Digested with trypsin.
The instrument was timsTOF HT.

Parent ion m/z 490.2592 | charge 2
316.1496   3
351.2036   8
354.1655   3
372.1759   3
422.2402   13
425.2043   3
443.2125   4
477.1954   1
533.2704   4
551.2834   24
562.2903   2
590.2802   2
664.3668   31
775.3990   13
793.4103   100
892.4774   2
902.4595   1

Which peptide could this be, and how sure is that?
SVEIEAFGK (prob. 0.99)

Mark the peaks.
{"b3": 316.1496, "y3": 351.2036, "int(EIE-H2O)": 354.1655, "int(EIE)": 372.1759, "y4": 422.2402, "int(EIEA)": 443.2125, "y5-H2O": 533.2704, "y5": 551.2834, "y6": 664.3668, "y7-H2O": 775.3990, "y7": 793.4103, "y8": 892.4774}

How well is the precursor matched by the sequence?
The deviation from the calculated m/z of 490.2584 is +1.7 ppm.

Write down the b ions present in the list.
b3.

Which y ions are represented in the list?
y3, y4, y5, y6, y7 and y8.